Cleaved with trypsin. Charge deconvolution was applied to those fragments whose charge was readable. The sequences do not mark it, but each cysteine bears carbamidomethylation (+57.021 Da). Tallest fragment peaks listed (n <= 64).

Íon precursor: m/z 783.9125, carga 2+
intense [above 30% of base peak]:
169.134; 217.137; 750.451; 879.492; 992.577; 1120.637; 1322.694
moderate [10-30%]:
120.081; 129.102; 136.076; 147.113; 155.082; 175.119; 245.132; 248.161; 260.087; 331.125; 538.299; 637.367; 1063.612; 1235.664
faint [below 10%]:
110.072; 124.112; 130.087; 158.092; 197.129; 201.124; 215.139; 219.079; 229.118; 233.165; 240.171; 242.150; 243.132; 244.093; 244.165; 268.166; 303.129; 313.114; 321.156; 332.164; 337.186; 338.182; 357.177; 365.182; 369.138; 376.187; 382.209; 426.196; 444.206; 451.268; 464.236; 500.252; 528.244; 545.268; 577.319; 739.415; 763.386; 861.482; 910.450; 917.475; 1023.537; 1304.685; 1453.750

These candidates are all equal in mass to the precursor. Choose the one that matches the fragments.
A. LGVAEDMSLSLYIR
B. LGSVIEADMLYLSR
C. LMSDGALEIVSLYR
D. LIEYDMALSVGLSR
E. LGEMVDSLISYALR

C, LMSDGALEIVSLYR.

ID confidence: almost certain, 99%
Identified fragments: 136.076 immonium Y, 158.092 y(1)-NH3+, 175.119 y(1)+, 201.124 internal SL, 215.139 internal LE-CO, 217.137 a(2)+, 219.079 internal MS, 242.150 internal GAL, 243.132 internal LE, 244.093 internal DGA, 245.132 b(2)+, 260.087 internal SDG, 321.156 y(2)-NH3+, 331.125 internal SDGA, 332.164 b(3)+, 338.182 y(2)+, 357.177 internal DGAL, 451.268 y(3)+, 538.299 y(4)+, 637.367 y(5)+, 750.451 y(6)+, 861.482 y(7)-H2O+, 879.492 y(7)+, 992.577 y(8)+, 1063.612 y(9)+, 1120.637 y(10)+, 1235.664 y(11)+, 1304.685 y(12)-H2O+, 1322.694 y(12)+